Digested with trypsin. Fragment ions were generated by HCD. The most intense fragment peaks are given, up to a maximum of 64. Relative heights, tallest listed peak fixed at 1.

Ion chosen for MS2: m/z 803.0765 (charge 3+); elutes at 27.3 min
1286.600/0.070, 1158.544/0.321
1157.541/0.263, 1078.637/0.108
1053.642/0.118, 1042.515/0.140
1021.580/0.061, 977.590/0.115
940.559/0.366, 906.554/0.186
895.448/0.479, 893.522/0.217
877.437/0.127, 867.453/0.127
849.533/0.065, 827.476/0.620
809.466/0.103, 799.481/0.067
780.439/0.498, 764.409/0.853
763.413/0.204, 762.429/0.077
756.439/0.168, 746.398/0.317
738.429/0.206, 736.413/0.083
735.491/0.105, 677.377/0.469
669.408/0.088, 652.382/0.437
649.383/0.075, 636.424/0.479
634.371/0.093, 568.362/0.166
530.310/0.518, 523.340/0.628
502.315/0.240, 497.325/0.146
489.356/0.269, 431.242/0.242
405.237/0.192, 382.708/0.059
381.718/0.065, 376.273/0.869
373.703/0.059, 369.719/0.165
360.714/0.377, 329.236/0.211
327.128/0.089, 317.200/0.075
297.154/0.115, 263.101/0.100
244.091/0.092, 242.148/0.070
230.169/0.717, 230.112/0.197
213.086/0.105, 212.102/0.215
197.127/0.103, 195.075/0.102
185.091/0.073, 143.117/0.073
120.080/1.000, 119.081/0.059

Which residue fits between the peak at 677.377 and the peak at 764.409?
Observed difference: 87.032. Matching residue: serine (S). Residue mass: 87.032.

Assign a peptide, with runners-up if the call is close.
  (+229.16)-SNVFSMFDQTQIQEFK(+229.16) [99%]

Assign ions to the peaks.
imm F = 120.08, internal QT-H2O = 212.10, internal QT = 230.11, cleaved tag = 230.17, internal QI = 242.15, internal DQ = 244.09, internal FD = 263.10, b1 = 317.20, y1 = 376.27, y4-H2O++ = 381.72, b2 = 431.24, a3 = 502.32, y2 = 523.34, b3 = 530.31, y3-H2O = 634.37, a4 = 649.38, y3 = 652.38, b4 = 677.38, a5 = 736.41, b5-H2O = 746.40, y4-H2O = 762.43, y4-NH3 = 763.41, b5 = 764.41, y4 = 780.44, a6 = 867.45, b6-H2O = 877.44, y5 = 893.52, b6 = 895.45, y6 = 1021.58, b7 = 1042.52, b8 = 1157.54, b8 iso1 = 1158.54

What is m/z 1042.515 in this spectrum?
m/z 1042.515 represents b7, namely the first 7 residues (SNVFSMF), charge 1+.

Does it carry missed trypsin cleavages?
Zero missed sites.

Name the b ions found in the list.
b1, b2, b3, b4, b5, b6, b7 and b8.